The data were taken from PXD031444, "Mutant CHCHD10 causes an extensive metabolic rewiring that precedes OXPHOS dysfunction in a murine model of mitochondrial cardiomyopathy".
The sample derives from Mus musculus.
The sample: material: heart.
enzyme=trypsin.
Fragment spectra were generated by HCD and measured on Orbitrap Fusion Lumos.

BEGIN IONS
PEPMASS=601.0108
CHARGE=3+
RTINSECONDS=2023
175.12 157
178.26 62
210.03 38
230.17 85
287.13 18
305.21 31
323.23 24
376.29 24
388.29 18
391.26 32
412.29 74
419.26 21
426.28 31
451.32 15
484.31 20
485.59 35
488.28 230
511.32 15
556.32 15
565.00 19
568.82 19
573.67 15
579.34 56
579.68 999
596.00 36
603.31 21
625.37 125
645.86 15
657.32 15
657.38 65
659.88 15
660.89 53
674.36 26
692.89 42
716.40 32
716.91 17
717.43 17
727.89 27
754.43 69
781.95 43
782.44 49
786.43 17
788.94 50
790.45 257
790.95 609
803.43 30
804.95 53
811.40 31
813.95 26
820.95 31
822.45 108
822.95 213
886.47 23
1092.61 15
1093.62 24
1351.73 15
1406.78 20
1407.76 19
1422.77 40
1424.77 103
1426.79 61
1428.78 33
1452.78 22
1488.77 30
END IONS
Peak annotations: 175.12 y1, 287.13 y2-NH3, 305.21 tag ion, 391.26 a1, 419.26 b1, 426.28 b2^2, 488.28 y4, 579.68 p-CH4SO^3, 603.31 y5, 657.38 b6^2, 692.89 b7^2, 716.40 y6, 803.43 y7, 804.95 b9-H2O^2, 813.95 b9^2, 886.47 y8-CH4SO
Candidate peptides: {"[TMTpro]-NK[TMTpro]M[Oxidation]SLDAIER": "confident"}
Modified residues: a TMTpro tag on the N-terminus, a TMTpro tag on K2 and oxidation on M3
Mass error: +2.5 ppm
Bond coverage: 8 of 9
From protein: Carnitine O-palmitoyltransferase 1, muscle isoform (Cpt1b, Q924X2)
Protein positions: 405-414
Protein's organism: Mus musculus